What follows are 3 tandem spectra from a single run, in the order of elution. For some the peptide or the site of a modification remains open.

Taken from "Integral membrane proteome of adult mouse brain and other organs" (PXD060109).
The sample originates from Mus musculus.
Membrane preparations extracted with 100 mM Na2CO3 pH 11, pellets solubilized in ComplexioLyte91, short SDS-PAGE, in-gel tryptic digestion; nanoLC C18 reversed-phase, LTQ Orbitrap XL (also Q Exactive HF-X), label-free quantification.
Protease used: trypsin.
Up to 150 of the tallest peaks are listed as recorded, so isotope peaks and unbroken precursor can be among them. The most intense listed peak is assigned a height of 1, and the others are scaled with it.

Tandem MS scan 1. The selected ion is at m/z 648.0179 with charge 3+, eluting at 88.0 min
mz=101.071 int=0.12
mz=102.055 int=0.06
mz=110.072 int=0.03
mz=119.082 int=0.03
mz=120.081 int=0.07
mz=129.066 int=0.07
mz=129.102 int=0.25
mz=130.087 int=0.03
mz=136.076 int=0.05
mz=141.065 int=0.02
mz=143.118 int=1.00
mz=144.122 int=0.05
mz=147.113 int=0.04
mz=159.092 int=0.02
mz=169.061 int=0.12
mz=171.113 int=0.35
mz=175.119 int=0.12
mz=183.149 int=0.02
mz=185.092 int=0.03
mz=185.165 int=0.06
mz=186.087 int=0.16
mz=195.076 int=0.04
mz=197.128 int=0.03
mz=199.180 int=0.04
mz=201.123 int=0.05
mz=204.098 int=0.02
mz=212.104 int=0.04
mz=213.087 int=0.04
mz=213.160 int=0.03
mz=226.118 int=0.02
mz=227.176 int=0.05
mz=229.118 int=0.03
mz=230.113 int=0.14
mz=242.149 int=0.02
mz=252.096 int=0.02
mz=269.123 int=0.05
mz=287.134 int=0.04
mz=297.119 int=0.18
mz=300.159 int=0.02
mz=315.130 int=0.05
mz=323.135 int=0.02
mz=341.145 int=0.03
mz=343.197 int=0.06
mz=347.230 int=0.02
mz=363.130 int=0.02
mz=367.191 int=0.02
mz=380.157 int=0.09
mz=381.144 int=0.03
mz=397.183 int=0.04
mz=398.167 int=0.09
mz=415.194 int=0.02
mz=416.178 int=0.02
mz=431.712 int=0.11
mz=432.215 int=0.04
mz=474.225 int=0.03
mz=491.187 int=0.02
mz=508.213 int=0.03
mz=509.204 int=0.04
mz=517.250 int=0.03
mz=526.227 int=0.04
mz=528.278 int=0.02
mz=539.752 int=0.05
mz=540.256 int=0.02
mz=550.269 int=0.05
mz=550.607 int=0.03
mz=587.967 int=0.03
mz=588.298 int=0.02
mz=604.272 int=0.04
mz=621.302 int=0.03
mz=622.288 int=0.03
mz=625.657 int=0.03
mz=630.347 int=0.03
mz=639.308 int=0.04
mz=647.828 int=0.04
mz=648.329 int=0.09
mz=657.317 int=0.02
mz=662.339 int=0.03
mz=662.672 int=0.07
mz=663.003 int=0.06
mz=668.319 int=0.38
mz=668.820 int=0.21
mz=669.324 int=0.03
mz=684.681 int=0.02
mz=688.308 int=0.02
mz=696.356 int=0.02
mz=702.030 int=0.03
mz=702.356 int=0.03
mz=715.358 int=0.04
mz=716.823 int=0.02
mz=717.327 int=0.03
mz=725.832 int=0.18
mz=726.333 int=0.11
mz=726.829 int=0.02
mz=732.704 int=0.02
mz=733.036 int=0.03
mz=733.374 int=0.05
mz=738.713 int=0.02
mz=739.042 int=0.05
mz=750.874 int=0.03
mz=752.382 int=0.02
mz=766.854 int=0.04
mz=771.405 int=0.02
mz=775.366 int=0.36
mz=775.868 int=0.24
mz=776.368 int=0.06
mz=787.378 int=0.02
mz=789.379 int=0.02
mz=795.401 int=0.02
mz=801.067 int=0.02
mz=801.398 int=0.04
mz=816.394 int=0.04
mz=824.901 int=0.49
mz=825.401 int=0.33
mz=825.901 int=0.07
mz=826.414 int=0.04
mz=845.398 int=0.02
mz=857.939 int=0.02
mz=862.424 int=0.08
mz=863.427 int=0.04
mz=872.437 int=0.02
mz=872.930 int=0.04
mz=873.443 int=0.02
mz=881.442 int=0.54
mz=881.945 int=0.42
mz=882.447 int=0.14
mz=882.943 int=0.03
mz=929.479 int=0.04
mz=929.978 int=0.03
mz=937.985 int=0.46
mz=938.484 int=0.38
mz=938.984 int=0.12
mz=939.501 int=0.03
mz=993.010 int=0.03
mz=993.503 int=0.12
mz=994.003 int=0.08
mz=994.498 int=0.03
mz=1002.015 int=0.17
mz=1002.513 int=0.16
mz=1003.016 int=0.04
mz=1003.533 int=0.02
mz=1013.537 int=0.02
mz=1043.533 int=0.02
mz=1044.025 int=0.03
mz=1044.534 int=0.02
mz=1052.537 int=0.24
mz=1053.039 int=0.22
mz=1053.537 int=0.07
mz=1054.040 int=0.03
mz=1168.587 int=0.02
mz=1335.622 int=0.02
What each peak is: Imm-H 110.072; Imm-F 120.081; y1-H2O 129.102; y1-NH3 130.087; y1 147.113; y3 347.230; y12²⁺ 715.358; y13²⁺ 750.874; y14²⁺ 801.398; y15²⁺ 857.939; b9-NH3 929.479; y10 1168.587
Top candidate: KVITAFNDGLNH[Carbamidomethyl]LDSLK (confidence 0.25); or KVITAFND[Carbamidomethyl]GLNHLDSLK (confidence 0.10); or other (confidence 0.65)

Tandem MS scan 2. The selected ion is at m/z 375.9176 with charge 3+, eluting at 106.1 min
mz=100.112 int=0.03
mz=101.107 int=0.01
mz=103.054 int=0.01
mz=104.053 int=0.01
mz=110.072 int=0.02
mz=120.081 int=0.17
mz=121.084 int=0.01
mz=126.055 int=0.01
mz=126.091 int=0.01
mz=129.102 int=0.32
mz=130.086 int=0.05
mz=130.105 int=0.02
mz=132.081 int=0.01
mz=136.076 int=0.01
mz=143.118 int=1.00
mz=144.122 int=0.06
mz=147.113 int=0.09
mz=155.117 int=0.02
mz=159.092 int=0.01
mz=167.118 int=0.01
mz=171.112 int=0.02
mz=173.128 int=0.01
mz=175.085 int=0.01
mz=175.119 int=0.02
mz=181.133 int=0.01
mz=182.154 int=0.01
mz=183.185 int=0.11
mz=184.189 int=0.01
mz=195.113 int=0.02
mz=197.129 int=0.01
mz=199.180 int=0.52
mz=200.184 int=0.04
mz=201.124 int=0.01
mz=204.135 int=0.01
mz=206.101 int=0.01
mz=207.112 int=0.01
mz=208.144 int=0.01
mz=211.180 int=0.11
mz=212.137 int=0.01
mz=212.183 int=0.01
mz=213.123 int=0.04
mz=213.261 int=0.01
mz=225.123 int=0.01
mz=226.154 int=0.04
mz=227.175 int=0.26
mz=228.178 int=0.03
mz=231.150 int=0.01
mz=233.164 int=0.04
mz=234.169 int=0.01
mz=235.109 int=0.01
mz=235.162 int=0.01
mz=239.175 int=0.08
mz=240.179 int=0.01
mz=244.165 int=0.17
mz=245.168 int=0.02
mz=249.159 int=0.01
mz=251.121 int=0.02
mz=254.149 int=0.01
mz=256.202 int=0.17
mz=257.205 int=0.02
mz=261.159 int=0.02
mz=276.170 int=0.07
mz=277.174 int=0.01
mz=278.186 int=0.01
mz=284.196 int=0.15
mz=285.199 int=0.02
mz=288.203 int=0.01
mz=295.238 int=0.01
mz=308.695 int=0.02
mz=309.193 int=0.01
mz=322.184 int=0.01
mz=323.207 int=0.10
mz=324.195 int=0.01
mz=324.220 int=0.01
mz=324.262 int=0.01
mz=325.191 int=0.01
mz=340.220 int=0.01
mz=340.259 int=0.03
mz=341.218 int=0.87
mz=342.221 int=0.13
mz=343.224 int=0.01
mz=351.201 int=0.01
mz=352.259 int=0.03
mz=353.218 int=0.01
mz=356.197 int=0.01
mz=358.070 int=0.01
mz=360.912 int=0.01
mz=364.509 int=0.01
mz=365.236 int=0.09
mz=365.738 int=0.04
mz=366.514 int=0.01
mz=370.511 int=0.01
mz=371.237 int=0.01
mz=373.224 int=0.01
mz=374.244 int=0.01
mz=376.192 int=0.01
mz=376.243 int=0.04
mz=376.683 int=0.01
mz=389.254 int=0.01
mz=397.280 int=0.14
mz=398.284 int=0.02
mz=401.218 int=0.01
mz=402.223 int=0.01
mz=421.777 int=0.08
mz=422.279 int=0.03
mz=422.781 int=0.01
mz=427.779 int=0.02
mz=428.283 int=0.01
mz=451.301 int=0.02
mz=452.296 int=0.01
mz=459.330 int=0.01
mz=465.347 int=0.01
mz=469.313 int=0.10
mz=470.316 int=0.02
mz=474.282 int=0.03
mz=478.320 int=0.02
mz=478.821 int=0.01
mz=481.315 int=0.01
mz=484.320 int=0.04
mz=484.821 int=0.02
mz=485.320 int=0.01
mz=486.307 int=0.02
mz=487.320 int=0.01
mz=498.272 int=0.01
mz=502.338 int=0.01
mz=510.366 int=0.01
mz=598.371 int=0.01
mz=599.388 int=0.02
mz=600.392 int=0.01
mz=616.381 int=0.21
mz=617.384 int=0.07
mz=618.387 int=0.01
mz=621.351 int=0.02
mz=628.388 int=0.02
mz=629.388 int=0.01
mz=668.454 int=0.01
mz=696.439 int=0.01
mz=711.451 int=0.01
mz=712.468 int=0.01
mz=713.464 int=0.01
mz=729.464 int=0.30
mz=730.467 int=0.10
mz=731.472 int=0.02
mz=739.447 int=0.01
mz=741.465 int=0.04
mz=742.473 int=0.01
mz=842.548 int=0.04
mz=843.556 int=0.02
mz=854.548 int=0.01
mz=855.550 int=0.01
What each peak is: Imm-K 101.107; Imm-F 120.081; Imm-F M+1 121.084; y1-H2O 129.102; y1-NH3 130.086; y1-H2O M+1 130.105; a1 143.118; a1 M+1 144.122; y1 147.113; PP-CO internal 167.118; b1 171.112; PP internal 195.113; LL-CO internal 199.180; LL-CO internal M+1 200.184; y2-H2O 226.154; LL internal 227.175; LL internal M+1 228.178; LF-CO internal 233.164; LF-CO internal M+1 234.169; y4²⁺ 235.162; y2 244.165; y2 M+1 245.168; a2 256.202; a2 M+1 257.205; LF internal 261.159; FK internal 276.170; FK internal M+1 277.174; b2 284.196; b2 M+1 285.199; y5²⁺ 308.695; y3-H2O 323.207; y3-NH3 324.195; LLL internal 340.259; y3 341.218; y3 M+1 342.221; y3 M+2 343.224; y6²⁺ 365.236; y6²⁺ M+1 365.738; FKP internal 373.224; LLF internal 374.244; LFK internal 389.254; b3 397.280; b3 M+1 398.284; y7²⁺ 421.777; y7²⁺ M+1 422.279; y7²⁺ M+2 422.781; y4-H2O 451.301; y4 469.313; y4 M+1 470.316; y8²⁺ 478.320; y8²⁺ M+1 478.821; b8-H2O²⁺ 481.315; LFKP internal 486.307; LLFK internal 502.338; b4 510.366; y5 616.381; y5 M+1 617.384; y5 M+2 618.387; y6 729.464; y6 M+1 730.467; y6 M+2 731.472; y7 842.548; y7 M+1 843.556
Top candidate: [Carbamidomethyl]-ILLLFKPPK (confidence 0.90)

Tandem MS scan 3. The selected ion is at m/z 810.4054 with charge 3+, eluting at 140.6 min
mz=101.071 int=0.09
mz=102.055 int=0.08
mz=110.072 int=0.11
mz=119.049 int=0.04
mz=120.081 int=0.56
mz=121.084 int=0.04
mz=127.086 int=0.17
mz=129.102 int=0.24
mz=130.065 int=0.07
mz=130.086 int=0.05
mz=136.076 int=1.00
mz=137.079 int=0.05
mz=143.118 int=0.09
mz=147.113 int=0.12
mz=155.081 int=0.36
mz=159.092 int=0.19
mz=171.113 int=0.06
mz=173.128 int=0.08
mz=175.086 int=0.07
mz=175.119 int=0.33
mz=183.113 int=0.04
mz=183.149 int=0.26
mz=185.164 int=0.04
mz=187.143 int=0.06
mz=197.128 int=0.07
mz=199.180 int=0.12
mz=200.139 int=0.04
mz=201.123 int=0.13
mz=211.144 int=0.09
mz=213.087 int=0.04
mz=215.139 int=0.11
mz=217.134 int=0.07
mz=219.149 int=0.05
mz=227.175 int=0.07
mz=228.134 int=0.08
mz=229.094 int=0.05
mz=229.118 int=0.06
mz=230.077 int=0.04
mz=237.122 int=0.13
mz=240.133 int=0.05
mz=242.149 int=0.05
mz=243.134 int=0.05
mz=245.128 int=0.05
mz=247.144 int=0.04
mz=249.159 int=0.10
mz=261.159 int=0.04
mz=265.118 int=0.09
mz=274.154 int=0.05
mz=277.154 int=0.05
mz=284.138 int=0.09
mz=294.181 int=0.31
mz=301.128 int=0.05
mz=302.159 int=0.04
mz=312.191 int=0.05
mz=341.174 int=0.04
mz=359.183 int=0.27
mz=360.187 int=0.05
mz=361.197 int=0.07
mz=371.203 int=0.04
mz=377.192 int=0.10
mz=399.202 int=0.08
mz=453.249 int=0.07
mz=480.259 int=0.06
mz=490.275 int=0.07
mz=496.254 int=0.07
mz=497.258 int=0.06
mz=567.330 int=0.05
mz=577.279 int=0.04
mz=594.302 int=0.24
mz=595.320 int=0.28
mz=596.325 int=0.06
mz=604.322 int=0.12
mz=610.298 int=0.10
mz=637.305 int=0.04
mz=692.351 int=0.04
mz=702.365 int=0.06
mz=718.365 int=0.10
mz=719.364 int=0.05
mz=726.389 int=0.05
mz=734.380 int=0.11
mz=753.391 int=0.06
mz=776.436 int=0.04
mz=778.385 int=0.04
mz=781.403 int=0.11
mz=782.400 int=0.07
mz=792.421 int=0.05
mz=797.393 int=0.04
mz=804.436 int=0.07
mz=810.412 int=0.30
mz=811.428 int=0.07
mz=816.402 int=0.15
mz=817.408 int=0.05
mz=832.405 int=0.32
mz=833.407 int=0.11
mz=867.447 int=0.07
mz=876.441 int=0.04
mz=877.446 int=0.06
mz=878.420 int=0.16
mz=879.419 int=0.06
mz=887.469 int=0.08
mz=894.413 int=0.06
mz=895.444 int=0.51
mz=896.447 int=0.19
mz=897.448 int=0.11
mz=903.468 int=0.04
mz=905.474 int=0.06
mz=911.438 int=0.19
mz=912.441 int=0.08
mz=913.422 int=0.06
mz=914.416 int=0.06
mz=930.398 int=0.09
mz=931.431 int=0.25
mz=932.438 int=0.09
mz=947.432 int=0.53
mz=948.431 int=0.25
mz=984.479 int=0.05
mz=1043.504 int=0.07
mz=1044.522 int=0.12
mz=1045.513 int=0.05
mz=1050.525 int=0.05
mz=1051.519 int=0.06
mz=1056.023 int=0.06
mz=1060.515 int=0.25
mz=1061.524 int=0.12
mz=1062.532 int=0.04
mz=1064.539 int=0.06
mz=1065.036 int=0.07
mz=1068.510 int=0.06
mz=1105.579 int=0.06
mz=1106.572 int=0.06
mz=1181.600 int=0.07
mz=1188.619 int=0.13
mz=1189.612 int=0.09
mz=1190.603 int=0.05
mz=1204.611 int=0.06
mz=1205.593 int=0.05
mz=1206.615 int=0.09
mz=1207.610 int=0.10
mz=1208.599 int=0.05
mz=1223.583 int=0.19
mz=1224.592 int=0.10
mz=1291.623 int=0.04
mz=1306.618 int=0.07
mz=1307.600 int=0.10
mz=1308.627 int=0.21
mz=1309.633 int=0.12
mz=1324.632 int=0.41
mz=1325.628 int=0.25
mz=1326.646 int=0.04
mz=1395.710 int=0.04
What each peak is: Imm-F 120.081; Imm-F M+1 121.084; a2 127.086; Imm-Y 136.076; Imm-Y M+1 137.079; b2 155.081; Imm-W 159.092; y1 175.119; PI-CO internal 183.149; IT-CO internal 187.143; PV internal 197.128; NL-CO internal 200.139; LD-CO internal 201.123; PI internal 211.144; IT internal 215.139; PF-CO internal 217.134; NL internal 228.134; NN internal 229.094; LD internal 229.118; DN internal 230.077; TY-CO internal 237.122; PF internal 245.128; YL-CO internal 249.159; TY internal 265.118; a3 274.154; YL internal 277.154; b3-H2O 284.138; PPV internal 294.181; WN internal 301.128; PIT internal 312.191; y2-H2O 359.183; y2-H2O M+1 360.187; y2 377.192; b4 399.202; PPVW internal 480.259; y3 490.275; b5 496.254; a6 567.330; PPVWN internal 594.302; b6 595.320; b6 M+1 596.325; y4 604.322; y5 718.365; y5 M+1 719.364; b7 781.403; b7 M+1 782.400; y13-NH3²⁺ 816.402; y6 832.405; y6 M+1 833.407; a8 867.447; b8-H2O 877.446; b8-NH3 878.420; b8-NH3 M+1 879.419; b8 895.444; b8 M+1 896.447; b8 M+2 897.448; y7-NH3 930.398; y7 947.432; y7 M+1 948.431; y17-NH3²⁺ 1056.023; y8 1060.515; y8 M+1 1061.524; y8 M+2 1062.532; y17²⁺ 1064.539; y17²⁺ M+1 1065.036; b10 1105.579; b11-H2O 1188.619; b11-H2O M+1 1189.612; b11 1206.615; b11 M+1 1207.610; y9 1223.583; y9 M+1 1224.592; y10-H2O 1306.618; y10-NH3 1307.600; y10 1324.632; y10 M+1 1325.628
Top candidate: GPFPPVWNPITYLDNNNLW[Oxidation]R (confidence 0.75); or other (confidence 0.25)